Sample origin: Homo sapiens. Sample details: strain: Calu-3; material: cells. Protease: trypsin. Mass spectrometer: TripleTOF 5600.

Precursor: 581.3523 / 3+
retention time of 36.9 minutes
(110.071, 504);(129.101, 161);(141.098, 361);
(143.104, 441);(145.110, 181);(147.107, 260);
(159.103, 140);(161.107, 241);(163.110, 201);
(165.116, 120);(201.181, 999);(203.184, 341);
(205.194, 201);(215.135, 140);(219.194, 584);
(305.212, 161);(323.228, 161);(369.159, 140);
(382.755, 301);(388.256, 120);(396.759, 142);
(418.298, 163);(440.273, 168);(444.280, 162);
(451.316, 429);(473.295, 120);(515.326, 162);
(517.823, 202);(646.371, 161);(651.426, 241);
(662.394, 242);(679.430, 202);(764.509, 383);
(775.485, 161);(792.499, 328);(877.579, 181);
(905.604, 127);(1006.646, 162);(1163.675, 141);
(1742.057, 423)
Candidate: (+304.21)-RAFLIEEQK(+304.21) [0.99]
Mods: an iTRAQ 8-plex tag on the N-terminus and an iTRAQ 8-plex tag on K9 | Elemental formula: C65[13C]14H132N20[15N]2O21 | Calculated mass: 1741.0348 Da | Matched intensity: 35% | Protein match: Large ribosomal subunit protein eL34 (RPL34, P49207) | Position in protein: 93-101 | Measured neutral mass: 1741.035 Da | Order not fixed by the main ion series: R1-F3
What each peak is: 305.212 (tag ion), 396.759 (b4++), 451.316 (y1), 515.326 (b2-NH3), 517.823 (b6++), 646.371 (b8++), 651.426 (a3), 662.394 (b3-NH3), 679.430 (b3), 764.509 (a4), 775.485 (b4-NH3), 792.499 (b4), 905.604 (b5), 1163.675 (b7), 1742.057 (precursor)